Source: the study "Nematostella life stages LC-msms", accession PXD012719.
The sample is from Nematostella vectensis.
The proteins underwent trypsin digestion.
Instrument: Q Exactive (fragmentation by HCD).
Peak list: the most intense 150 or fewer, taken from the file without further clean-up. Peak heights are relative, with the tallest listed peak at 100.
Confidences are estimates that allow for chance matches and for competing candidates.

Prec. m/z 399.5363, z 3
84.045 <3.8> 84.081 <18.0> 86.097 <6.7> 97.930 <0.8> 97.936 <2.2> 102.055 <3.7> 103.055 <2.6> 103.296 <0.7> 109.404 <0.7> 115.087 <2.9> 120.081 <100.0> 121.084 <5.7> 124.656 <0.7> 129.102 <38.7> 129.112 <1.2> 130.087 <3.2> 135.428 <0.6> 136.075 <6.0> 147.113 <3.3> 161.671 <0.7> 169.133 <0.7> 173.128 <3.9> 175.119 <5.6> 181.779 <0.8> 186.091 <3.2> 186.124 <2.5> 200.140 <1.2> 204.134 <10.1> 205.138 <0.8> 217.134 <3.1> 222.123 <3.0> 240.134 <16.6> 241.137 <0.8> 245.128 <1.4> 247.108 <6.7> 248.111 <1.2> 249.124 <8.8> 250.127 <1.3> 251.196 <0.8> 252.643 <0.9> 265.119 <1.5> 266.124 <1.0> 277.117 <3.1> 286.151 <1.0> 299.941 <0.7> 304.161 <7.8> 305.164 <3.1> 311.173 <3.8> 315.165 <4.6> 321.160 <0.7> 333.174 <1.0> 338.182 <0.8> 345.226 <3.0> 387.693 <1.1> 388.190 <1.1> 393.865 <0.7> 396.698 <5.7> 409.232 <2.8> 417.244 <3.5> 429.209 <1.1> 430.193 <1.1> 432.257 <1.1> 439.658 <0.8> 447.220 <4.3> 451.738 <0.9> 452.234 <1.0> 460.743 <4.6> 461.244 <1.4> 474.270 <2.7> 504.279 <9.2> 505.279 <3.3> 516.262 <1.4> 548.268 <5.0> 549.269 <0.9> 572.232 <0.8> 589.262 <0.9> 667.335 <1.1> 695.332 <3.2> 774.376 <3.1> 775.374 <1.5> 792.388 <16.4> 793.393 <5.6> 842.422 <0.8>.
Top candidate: FEKPFTNEGK
Estimated probability: 0.99
Formula: C55H81N13O17
Calculated monoisotopic mass: 1195.5873 Da
Precursor mass error: -0.2 ppm
Intensity explained: 70%
Bonds covered: 8 of 9
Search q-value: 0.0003
Taxon: Nematostella vectensis
Identified fragments:
147.113  y1
204.134  y2
333.174  y3
447.220  y4
548.268  y5
695.332  y6
792.388  y7
396.698  y7++
460.743  y8++
277.117  b2
129.102  y1-H2O
130.087  y1-NH3
186.124  y2-H2O
315.165  y3-H2O
429.209  y4-H2O
430.193  y4-NH3
774.376  y7-H2O
387.693  y7-H2O++
451.738  y8-H2O++
452.234  y8-NH3++
516.262  y9-H2O++
388.190  b3-NH3
249.124  a2
393.865  prec-NH3+++
217.134  internal-PF-CO
245.128  internal-PF
474.270  internal-KPFT
589.262  internal-PFTNE
84.045  E-H2O immonium
84.081  K-NH3 immonium
102.055  E immonium
120.081  F immonium
121.084  F immonium M+1
205.138  y2 M+1
250.127  a2 M+1
461.244  y8++ M+1
549.269  y5 M+1
775.374  y7-H2O M+1
793.393  y7 M+1